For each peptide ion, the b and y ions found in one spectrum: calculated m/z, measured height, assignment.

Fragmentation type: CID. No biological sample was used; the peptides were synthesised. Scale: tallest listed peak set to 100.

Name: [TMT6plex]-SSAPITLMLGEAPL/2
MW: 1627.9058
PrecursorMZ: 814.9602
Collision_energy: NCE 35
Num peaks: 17
229.15 3 y2
300.19 11 y3
475.27 8 b3
486.26 3 y5
572.32 73 b4
599.34 14 y6
685.41 8 b5
730.38 11 y7
786.46 81 b6
843.46 3 y8
899.54 8 b7
944.51 3 y9
1030.58 14 b8
1143.66 17 b9
1154.65 6 y11
1329.73 30 b11
1400.77 100 b12

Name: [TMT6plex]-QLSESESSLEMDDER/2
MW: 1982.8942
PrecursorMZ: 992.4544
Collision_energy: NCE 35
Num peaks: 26
304.16 43 y2
358.23 22 b1
419.19 22 y3
471.31 16 b2
534.22 4 y4
541.23 1 y9^2+
558.34 12 b3
665.26 31 y5
687.39 30 b4
774.42 16 b5
794.30 12 y6
903.46 42 b6
907.38 10 y7
1077.53 15 b8
1081.45 39 y9
1190.61 12 b9
1210.49 12 y10
1297.52 41 y11
1319.65 43 b10
1426.56 9 y12
1450.69 9 b11
1513.60 34 y13
1565.72 45 b12
1626.68 28 y14
1680.75 100 b13
1809.79 16 b14

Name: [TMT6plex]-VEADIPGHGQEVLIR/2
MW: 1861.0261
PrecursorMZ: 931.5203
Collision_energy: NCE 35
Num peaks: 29
329.24 5 b1
401.29 1 y3
458.28 12 b2
500.36 5 y4
529.32 5 b3
553.31 1 y10^2+
617.32 2 b10^2+
629.40 1 y5
644.35 100 b4
681.85 4 b11^2+
731.38 8 b12^2+
757.43 34 b5
787.92 5 b13^2+
814.48 8 y7
844.46 2 b14^2+
854.48 2 b6
911.50 3 b7
951.54 4 y8
1008.56 7 y9
1048.56 4 b8
1105.61 80 y10
1218.70 46 y11
1333.72 5 y12
1362.69 3 b11
1404.76 7 y13
1461.75 1 b12
1533.80 7 y14
1574.84 1 b13
1687.92 3 b14

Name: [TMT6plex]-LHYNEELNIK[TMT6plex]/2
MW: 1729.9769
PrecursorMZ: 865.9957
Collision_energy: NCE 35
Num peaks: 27
343.25 63 b1
376.28 71 y1
443.73 5 b5^2+
480.31 71 b2
487.79 3 y6^2+
489.36 45 y2
508.26 9 b6^2+
544.81 2 y7^2+
564.80 4 b7^2+
603.40 62 y3
621.82 10 b8^2+
626.34 1 y8^2+
643.38 50 b3
678.36 3 b9^2+
694.87 66 y9^2+
716.49 80 y4
757.42 40 b4
845.53 67 y5
886.46 39 b5
974.57 37 y6
1015.50 71 b6
1088.61 99 y7
1128.59 36 b7
1242.63 52 b8
1251.68 100 y8
1355.72 50 b9
1388.74 91 y9

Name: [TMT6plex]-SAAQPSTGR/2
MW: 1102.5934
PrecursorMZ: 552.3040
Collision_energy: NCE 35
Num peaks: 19
175.12 11 y1
232.14 2 y2
259.14 2 y5^2+
317.20 17 b1
333.19 4 y3
358.69 2 y7^2+
388.24 17 b2
394.21 2 y8^2+
420.22 5 y4
459.28 33 b3
517.27 49 y5
587.34 100 b4
645.33 9 y6
684.39 2 b5
716.37 19 y7
771.42 16 b6
787.41 26 y8
872.47 8 b7
929.49 22 b8

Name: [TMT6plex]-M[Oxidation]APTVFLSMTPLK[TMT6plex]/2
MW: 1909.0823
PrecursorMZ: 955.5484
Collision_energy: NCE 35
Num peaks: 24
376.28 30 y1
377.21 13 b1
448.24 11 b2
489.36 4 y2
583.35 4 y8^2+
586.41 100 y3
646.34 5 b4
683.40 3 y10^2+
687.46 38 y4
731.93 3 y11^2+
745.41 14 b5
818.50 6 y5
892.48 10 b6
905.53 27 y6
1005.56 10 b7
1018.62 15 y7
1092.60 5 b8
1165.69 22 y8
1223.64 11 b9
1264.75 4 y9
1324.68 22 b10
1462.85 27 y11
1533.89 8 y12
1534.82 12 b12

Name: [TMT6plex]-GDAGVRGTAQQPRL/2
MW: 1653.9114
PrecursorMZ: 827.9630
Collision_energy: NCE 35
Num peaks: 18
385.26 2 y3
402.22 7 b2
513.31 1 y4
571.81 2 b10^2+
591.84 2 y11^2+
627.36 100 y12^2+
629.35 2 b5
635.84 4 b11^2+
684.87 4 y13^2+
712.41 2 y6
762.42 33 b13^2+
785.45 4 b6
813.46 1 y7
870.48 9 y8
1125.65 1 y10
1142.61 2 b10
1253.71 5 y12
1270.67 4 b11

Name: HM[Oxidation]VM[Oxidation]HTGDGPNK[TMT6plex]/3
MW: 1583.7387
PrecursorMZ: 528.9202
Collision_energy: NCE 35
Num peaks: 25
285.10 14 b2
294.19 29 y3^2+
322.70 14 y4^2+
334.64 11 b5^2+
376.28 18 y1
380.21 7 y5^2+
384.17 4 b3
385.16 21 b6^2+
413.67 11 b7^2+
459.25 39 y7^2+
471.18 100 b8^2+
490.32 21 y2
499.69 43 b9^2+
548.22 7 b10^2+
587.37 32 y3
601.30 4 y9^2+
605.24 11 b11^2+
644.39 71 y4
650.83 36 y10^2+
668.26 29 b5
724.35 39 y11^2+
759.42 7 y5
816.44 21 y6
941.36 4 b8
998.38 7 b9

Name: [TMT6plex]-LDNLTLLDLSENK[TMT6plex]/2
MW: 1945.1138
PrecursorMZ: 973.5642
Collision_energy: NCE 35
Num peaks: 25
343.25 7 b1
376.28 8 y1
458.28 40 b2
490.32 18 y2
572.32 19 b3
619.36 9 y3
685.41 21 b4
706.39 23 y4
786.46 23 b5
802.44 4 y12^2+
819.48 100 y5
899.54 27 b6
934.50 37 y6
1012.62 23 b7
1047.59 28 y7
1127.65 82 b8
1160.67 19 y8
1240.73 12 b9
1261.72 25 y9
1327.77 4 b10
1374.80 7 y10
1456.81 6 b11
1488.85 26 y11
1570.85 5 b12
1603.87 8 y12

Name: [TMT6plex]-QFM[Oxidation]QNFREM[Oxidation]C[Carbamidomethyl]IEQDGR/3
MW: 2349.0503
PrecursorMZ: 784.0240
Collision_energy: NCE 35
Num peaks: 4
232.14 20 y2
938.42 20 b12^2+
996.92 20 y15^2+
1059.97 100 b14^2+

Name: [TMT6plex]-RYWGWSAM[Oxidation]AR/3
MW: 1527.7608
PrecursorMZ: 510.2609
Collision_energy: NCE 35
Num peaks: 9
175.12 71 y1
396.72 29 b4^2+
464.23 29 y4
533.28 43 b6^2+
551.26 71 y5
568.80 57 b7^2+
642.31 100 b8^2+
677.83 57 b9^2+
794.36 14 y7